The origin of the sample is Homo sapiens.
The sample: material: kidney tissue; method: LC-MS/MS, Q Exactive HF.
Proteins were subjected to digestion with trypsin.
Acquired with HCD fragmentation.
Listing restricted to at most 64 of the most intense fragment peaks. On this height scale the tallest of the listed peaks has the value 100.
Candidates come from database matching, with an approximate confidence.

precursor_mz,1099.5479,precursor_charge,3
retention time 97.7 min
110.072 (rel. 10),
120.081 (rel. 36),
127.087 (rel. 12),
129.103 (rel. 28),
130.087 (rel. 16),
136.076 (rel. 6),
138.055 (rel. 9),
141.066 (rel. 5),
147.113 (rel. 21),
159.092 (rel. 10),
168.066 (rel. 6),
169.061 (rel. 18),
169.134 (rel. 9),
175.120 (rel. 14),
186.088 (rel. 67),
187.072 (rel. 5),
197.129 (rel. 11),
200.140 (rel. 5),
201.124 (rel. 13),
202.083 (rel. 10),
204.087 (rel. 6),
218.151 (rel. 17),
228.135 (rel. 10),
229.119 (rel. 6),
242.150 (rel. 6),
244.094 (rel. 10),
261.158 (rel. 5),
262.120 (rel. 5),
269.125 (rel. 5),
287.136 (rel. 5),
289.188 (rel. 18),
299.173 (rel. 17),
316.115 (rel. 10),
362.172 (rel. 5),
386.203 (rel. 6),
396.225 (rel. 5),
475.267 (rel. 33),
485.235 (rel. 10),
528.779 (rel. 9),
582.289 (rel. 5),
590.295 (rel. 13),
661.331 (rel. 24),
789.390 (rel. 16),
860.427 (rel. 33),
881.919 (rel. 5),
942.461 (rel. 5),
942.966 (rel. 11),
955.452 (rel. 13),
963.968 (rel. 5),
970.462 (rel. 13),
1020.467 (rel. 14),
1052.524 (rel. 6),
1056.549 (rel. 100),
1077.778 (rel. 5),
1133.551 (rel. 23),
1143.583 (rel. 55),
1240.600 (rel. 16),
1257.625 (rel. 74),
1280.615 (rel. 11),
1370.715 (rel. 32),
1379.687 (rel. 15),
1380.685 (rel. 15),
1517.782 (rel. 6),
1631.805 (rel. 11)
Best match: GQLSDDEKFLFVDK[Carbamyl]NFINSPVAQADWAAK
Confidence: 99%
Competing matches: none found
Monoisotopic mass: 3295.6150 Da; Precursor error: +2.1 ppm; Bonds covered: 20 of 28; From protein: Myosin-11 (MYH11, P35749); Protein's organism: Homo sapiens
What each peak is:
110.072 (rel. 10) = none,
120.081 (rel. 36) = immonium F,
127.087 (rel. 12) = none,
129.103 (rel. 28) = y1-18,
130.087 (rel. 16) = y1-17,
136.076 (rel. 6) = none,
138.055 (rel. 9) = none,
141.066 (rel. 5) = none,
147.113 (rel. 21) = y1,
159.092 (rel. 10) = immonium W,
168.066 (rel. 6) = none,
169.061 (rel. 18) = b2-17,
169.134 (rel. 9) = int PV-28,
175.120 (rel. 14) = none,
186.088 (rel. 67) = b2,
187.072 (rel. 5) = int AD,
197.129 (rel. 11) = int PV,
200.140 (rel. 5) = y2-18,
201.124 (rel. 13) = y2-17,
202.083 (rel. 10) = int NS,
204.087 (rel. 6) = none,
218.151 (rel. 17) = y2,
228.135 (rel. 10) = int IN,
229.119 (rel. 6) = none,
242.150 (rel. 6) = int QL,
244.094 (rel. 10) = none,
261.158 (rel. 5) = int FL,
262.120 (rel. 5) = int NF,
269.125 (rel. 5) = none,
287.136 (rel. 5) = y5-17^2,
289.188 (rel. 18) = y3,
299.173 (rel. 17) = b3,
316.115 (rel. 10) = none,
362.172 (rel. 5) = int FVD,
386.203 (rel. 6) = b4,
396.225 (rel. 5) = int PVAQ,
475.267 (rel. 33) = y4,
485.235 (rel. 10) = none,
528.779 (rel. 9) = y10^2,
582.289 (rel. 5) = int PVAQAD,
590.295 (rel. 13) = y5,
661.331 (rel. 24) = y6,
789.390 (rel. 16) = y7,
860.427 (rel. 33) = y8,
881.919 (rel. 5) = b15-17^2,
942.461 (rel. 5) = none,
942.966 (rel. 11) = none,
955.452 (rel. 13) = b16-17^2,
963.968 (rel. 5) = b16^2,
970.462 (rel. 13) = none,
1020.467 (rel. 14) = b9,
1052.524 (rel. 6) = none,
1056.549 (rel. 100) = y10,
1077.778 (rel. 5) = none,
1133.551 (rel. 23) = b10,
1143.583 (rel. 55) = y11,
1240.600 (rel. 16) = y12-17,
1257.625 (rel. 74) = y12,
1280.615 (rel. 11) = b11,
1370.715 (rel. 32) = y13,
1379.687 (rel. 15) = b12,
1380.685 (rel. 15) = b12 13C,
1517.782 (rel. 6) = y14,
1631.805 (rel. 11) = none